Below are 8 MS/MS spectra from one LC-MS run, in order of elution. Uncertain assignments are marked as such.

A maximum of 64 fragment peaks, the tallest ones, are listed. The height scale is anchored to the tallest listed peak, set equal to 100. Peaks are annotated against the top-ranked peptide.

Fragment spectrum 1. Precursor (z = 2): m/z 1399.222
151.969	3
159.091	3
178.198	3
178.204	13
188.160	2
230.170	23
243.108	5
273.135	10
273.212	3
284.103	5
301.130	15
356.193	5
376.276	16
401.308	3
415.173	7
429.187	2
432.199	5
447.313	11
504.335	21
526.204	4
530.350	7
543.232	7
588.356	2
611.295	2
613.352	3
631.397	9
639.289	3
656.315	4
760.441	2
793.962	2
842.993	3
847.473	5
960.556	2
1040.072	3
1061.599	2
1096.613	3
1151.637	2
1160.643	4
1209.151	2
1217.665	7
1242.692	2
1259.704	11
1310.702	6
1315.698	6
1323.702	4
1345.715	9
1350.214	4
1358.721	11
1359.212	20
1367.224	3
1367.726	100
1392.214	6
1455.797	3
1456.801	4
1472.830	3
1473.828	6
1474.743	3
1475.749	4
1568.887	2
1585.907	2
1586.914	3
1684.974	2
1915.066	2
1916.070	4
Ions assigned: {"376.276": "y1 +K[+229.1629]", "447.313": "y2 +A", "1323.702": "y10", "301.130": "b2 +NW", "415.173": "b3 +N", "543.232": "b4 +Q", "656.315": "b5 +L", "1474.743": "b12", "530.350": "y3-CH4SO", "631.397": "y4-CH4SO", "760.441": "y5-CH4SO", "847.473": "y6-CH4SO", "960.556": "y7-CH4SO", "1061.599": "y8-CH4SO", "1259.704": "y10-CH4SO", "1472.830": "y12-CH4SO", "1585.907": "y13-CH4SO", "1684.974": "y14-CH4SO", "1915.066": "y16-CH4SO", "284.103": "b2-NH3", "526.204": "b4-NH3", "639.289": "b5-NH3", "273.135": "a2", "1367.224": "precursor-CH4SO²⁺", "356.193": "NQL internal", "429.187": "WNQ internal", "159.091": "Imm-W", "230.170": "tag ion", "1475.749": "b12+i", "1586.914": "y13-CH4SO+i", "1916.070": "y16-CH4SO+i"}
Peptide: NWNQLYTEVLGRPTTLSETM[+15.9949]AK[+229.1629] [fairly high, 85%]; alternatively other [very low, 15%]

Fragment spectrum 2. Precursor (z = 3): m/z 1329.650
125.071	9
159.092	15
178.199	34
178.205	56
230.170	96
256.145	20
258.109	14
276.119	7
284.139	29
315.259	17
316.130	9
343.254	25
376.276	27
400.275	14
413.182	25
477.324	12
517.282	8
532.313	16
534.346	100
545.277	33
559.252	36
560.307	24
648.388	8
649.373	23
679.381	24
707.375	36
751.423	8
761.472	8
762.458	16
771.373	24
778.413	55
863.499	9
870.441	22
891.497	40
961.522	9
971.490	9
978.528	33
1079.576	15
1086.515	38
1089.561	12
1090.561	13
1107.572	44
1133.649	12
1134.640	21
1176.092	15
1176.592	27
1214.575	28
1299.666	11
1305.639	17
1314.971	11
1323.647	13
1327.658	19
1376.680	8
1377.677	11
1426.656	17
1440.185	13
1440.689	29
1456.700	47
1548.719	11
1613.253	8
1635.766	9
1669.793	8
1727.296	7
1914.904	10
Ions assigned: {"376.276": "y1 +K[+229.1629]", "477.324": "y2 +T", "534.346": "y3 +G", "649.373": "y4 +N[+0.9840]", "762.458": "y5 +L", "1134.640": "y8 +SWV", "1176.092": "y21²⁺", "1305.639": "y24²⁺ +GSD", "343.254": "b1 +[+229.1629]-I", "400.275": "b2 +G", "560.307": "b3 +C[+57.0215]", "707.375": "b4 +F", "778.413": "b5 +A", "891.497": "b6 +L", "978.528": "b7 +S", "1107.572": "b8 +E", "1089.561": "b8-H2O", "315.259": "a1", "532.313": "a3", "679.381": "a4", "863.499": "a6", "1079.576": "a8", "159.092": "Imm-W", "230.170": "tag ion", "1090.561": "b8-H2O+i", "1176.592": "y21²⁺+i"}
Peptide: [+229.1629]-IGC[+57.0215]FALSEPGNGSDAGAASTTAREEGDSWVLN[+0.9840]GTK[+229.1629] as its M+2 isotope [medium, 70%]; alternatively [+229.1629]-IGC[+57.0215]FALSEPGN[+0.9840]GSDAGAASTTAREEGDSWVLNGTK[+229.1629] as its M+2 isotope [very low, 20%]

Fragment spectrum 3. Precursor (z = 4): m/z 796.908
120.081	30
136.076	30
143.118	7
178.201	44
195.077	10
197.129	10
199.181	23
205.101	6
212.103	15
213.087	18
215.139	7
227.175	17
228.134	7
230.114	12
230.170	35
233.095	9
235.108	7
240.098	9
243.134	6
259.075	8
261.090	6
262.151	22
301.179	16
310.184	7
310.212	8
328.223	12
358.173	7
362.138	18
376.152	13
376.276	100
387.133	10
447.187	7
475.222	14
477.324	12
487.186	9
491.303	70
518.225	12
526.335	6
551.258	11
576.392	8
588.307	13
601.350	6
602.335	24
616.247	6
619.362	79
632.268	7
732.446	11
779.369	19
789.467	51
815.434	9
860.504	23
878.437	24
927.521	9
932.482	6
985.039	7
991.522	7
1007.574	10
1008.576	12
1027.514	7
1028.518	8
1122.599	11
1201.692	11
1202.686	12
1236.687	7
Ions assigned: {"376.276": "y1 +K[+229.1629]", "491.303": "y2 +D", "619.362": "y3 +Q", "310.184": "y3²⁺", "732.446": "y4 +L", "789.467": "y5 +G", "860.504": "y6 +A", "1007.574": "y7 +F", "1122.599": "y8 +D", "227.175": "b2 +LL", "328.223": "b3 +T", "588.307": "b5 +ME", "815.434": "b7 +IN", "1027.514": "b9 +PD", "601.350": "y3-H2O", "602.335": "y3-NH3", "301.179": "y3-H2O²⁺", "310.212": "b3-H2O", "199.181": "a2", "197.129": "LT-H2O internal", "205.101": "TM-CO internal", "212.103": "NP internal", "213.087": "PD internal", "215.139": "LT internal", "228.134": "IN internal", "230.114": "TQ internal", "233.095": "TM internal", "235.108": "YA internal", "243.134": "EI internal", "261.090": "ME internal", "358.173": "TQQ internal", "362.138": "TME internal", "376.152": "PDY internal", "447.187": "PDYA internal", "475.222": "LTME internal", "518.225": "PDYAA internal", "120.081": "Imm-F", "136.076": "Imm-Y", "230.170": "tag ion", "1008.576": "y7+i", "1028.518": "b9+i"}
Peptide: LLTMEINPDYAAITQQM[+15.9949]LDFAGLQDK[+229.1629] [high, 98%]

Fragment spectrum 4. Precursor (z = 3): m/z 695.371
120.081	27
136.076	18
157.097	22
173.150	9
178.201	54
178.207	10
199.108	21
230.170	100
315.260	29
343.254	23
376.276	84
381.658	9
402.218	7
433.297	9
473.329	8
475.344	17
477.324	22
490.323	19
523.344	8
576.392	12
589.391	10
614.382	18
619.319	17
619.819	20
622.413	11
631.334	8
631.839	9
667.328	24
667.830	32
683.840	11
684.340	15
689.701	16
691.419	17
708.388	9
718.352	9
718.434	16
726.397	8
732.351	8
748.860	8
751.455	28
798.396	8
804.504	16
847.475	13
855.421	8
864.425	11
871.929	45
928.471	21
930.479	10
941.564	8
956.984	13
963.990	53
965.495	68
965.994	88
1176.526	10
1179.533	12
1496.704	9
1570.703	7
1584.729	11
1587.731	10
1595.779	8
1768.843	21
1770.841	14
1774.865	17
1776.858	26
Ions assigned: {"376.276": "y1 +K[+229.1629]", "475.344": "y2 +V", "622.413": "y3 +F", "751.455": "y4 +E", "619.319": "y8²⁺", "683.840": "y9²⁺ +E", "343.254": "b1 +[+229.1629]-I", "490.323": "b2 +F", "589.391": "b3 +V", "718.434": "b4 +E", "847.475": "b5 +E", "315.260": "a1", "689.701": "precursor-NH3³⁺", "120.081": "Imm-F", "136.076": "Imm-Y", "230.170": "tag ion", "619.819": "y8²⁺+i", "684.340": "y9²⁺+i"}
Peptide: [+229.1629]-IFVEESVYDEFVK[+229.1629] with a sodium ion in place of a proton (+21.982 Da); the site is not settled [fairly high, 90%]

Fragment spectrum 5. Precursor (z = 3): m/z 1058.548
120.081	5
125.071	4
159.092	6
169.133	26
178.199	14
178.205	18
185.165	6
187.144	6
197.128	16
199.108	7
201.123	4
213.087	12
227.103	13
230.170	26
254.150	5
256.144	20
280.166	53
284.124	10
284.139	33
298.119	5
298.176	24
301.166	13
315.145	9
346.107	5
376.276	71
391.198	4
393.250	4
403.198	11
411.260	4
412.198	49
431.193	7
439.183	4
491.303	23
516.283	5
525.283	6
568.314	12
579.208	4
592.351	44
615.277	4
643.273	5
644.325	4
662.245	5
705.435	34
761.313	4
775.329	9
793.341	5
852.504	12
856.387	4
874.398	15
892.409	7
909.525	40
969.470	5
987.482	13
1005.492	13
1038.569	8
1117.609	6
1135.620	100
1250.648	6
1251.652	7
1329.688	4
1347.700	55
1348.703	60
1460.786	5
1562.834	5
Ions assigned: {"376.276": "y1 +K[+229.1629]", "491.303": "y2 +D", "592.351": "y3 +T", "705.435": "y4 +L", "852.504": "y5 +F", "909.525": "y6 +G", "1038.569": "y7 +E", "1135.620": "y8 +P", "568.314": "y8²⁺", "1250.648": "y9 +D", "1347.700": "y10 +P", "1460.786": "y11 +L", "644.325": "b7", "892.409": "b9 +M[+15.9949]T", "1005.492": "b10 +L", "1117.609": "y8-H2O", "1329.688": "y10-H2O", "874.398": "b9-H2O", "987.482": "b10-H2O", "185.165": "a2", "169.133": "PV-CO internal", "197.128": "PV internal", "199.108": "PE-CO internal", "201.123": "VT internal", "213.087": "PD internal", "227.103": "PE internal", "256.144": "PW-CO internal", "280.166": "PVT-H2O internal", "284.124": "PEG internal", "284.139": "PW internal", "298.176": "PVT internal", "315.145": "WQ internal", "411.260": "PVTL internal", "412.198": "PWQ internal", "431.193": "PEGF internal", "439.183": "PDPE internal", "525.283": "LPWQ internal", "643.273": "PDPEGF internal", "120.081": "Imm-F", "159.092": "Imm-W", "230.170": "tag ion", "1251.652": "y9+i", "1348.703": "y10+i"}
Peptide: LVGSTADM[+15.9949]TLPWQPVTLPDPEGFLTDK[+229.1629] [high, 99%]

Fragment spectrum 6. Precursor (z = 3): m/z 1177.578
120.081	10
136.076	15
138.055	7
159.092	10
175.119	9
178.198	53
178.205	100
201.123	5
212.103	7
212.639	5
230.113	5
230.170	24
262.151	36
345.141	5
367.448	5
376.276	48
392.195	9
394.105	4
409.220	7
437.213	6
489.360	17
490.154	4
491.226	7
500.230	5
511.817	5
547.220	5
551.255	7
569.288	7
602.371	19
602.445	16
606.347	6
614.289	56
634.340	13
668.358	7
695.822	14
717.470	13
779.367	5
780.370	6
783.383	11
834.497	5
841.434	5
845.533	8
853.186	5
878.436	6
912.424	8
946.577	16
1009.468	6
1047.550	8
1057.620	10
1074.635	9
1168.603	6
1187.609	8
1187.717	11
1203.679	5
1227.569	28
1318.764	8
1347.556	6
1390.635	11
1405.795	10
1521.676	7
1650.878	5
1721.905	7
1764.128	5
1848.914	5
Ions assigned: {"376.276": "y1 +K[+229.1629]", "489.360": "y2 +I", "602.445": "y3 +I", "717.470": "y4 +D", "845.533": "y5 +Q", "946.577": "y6 +T", "1074.635": "y7 +Q", "1187.717": "y8 +L", "1318.764": "y9 +M", "1405.795": "y10 +S", "1650.878": "y12 +NM", "569.288": "b3 +[+229.1629]-DHS", "668.358": "b4 +V", "783.383": "b5 +D", "392.195": "b5²⁺", "912.424": "b6 +E", "500.230": "b7²⁺ +S", "1227.569": "b9 +LD", "614.289": "b9²⁺", "1390.635": "b10 +Y", "695.822": "b10²⁺", "1521.676": "b11 +M", "1057.620": "y7-NH3", "491.226": "b7-H2O²⁺", "201.123": "SL internal", "212.103": "QT-H2O internal", "230.113": "QT internal", "345.141": "TQD internal", "136.076": "Imm-Y", "159.092": "Imm-W", "230.170": "tag ion"}
Peptide: [+229.1629]-DHSVDESLDYMATWNMSMLQTQDIIK[+229.1629] as its M+1 isotope [high, 99%]

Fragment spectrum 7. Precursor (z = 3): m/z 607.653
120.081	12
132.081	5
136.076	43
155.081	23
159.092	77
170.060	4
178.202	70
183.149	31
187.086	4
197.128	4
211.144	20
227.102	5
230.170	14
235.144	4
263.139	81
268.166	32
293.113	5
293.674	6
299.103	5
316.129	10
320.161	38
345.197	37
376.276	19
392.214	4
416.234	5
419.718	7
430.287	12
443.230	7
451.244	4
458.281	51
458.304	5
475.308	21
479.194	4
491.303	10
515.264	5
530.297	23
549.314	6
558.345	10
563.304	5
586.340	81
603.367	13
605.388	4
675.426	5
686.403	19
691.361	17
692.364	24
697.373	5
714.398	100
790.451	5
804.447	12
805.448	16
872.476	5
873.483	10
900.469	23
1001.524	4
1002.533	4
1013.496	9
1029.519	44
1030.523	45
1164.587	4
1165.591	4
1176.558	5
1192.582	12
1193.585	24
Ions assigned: {"263.139": "y2 +PF", "320.161": "y3 +G", "530.297": "y5 +PL", "345.197": "b1 +[+229.1629]-D", "458.281": "b2 +I", "586.340": "b3 +Q", "714.398": "b4 +Q", "1029.519": "b6 +WE", "1192.582": "b7 +Y", "697.373": "b4-NH3", "430.287": "a2", "558.345": "a3", "686.403": "a4", "1001.524": "a6", "1164.587": "a7", "155.081": "GP internal", "183.149": "PL-CO internal", "197.128": "VP internal", "211.144": "PL internal", "268.166": "PLG internal", "293.113": "EY internal", "316.129": "WE internal", "479.194": "WEY internal", "120.081": "Imm-F", "136.076": "Imm-Y", "159.092": "Imm-W", "230.170": "tag ion", "1002.533": "a6+i", "1030.523": "b6+i", "1165.591": "a7+i"}
Peptide: [+229.1629]-DIQQWEYVPLGPF [high, 99%]

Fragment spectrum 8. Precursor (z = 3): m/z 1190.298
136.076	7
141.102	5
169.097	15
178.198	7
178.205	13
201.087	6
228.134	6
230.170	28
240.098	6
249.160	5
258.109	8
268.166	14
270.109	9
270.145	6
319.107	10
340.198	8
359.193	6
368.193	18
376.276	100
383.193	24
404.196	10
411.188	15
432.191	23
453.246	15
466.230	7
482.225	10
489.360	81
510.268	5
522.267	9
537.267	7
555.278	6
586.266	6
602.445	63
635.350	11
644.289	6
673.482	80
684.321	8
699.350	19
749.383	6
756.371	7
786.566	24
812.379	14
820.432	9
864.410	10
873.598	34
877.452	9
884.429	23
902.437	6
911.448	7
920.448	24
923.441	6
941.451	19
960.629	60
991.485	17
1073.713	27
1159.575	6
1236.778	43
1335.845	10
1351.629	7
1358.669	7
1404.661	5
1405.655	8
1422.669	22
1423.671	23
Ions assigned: {"376.276": "y1 +K[+229.1629]", "489.360": "y2 +L", "602.445": "y3 +L", "673.482": "y4 +A", "786.566": "y5 +L", "873.598": "y6 +S", "960.629": "y7 +S", "1073.713": "y8 +I", "1236.778": "y9 +Y", "1335.845": "y10 +V", "228.134": "b3 +LGG", "432.191": "b5 +GM[+15.9949]", "586.266": "b7 +PG", "699.350": "b8 +L", "756.371": "b9 +G", "884.429": "b10 +Q", "941.451": "b11 +G", "1351.629": "b15", "1422.669": "b16 +A", "368.193": "b5-CH4SO", "522.267": "b7-CH4SO", "635.350": "b8-CH4SO", "820.432": "b10-CH4SO", "877.452": "b11-CH4SO", "923.441": "b11-H2O", "1358.669": "b16-CH4SO", "1404.661": "b16-H2O", "1405.655": "b16-NH3", "404.196": "a5", "141.102": "AP-CO internal", "169.097": "AP internal", "201.087": "AE internal", "240.098": "EQ-H2O internal", "258.109": "EQ internal", "268.166": "PGL internal", "319.107": "GGGM[+15.9949] internal", "359.193": "SSLA internal", "383.193": "PAVD internal", "411.188": "PPTD internal", "453.246": "PGLGQ internal", "482.225": "PPTDA internal", "510.268": "PGLGQG internal", "555.278": "PAVDTA internal", "136.076": "Imm-Y", "230.170": "tag ion", "1423.671": "b16+i"}
Peptide: LGGGM[+15.9949]PGLGQGPPTDAPAVDTAEQVYISSLALLK[+229.1629] [fairly high, 95%]

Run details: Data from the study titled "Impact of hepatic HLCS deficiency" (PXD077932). Source species: Mus musculus. Sample conditions: run type: fraction series; material: liver; genotype: Hlcs floxed; time: 24 h fasted; tmt mix: eGFP-injected control and iCre-injected Hlcs liver knockout; fraction: 4. The digestion used trypsin. Tandem mass spectra were obtained on Orbitrap Fusion Lumos by means of HCD fragmentation.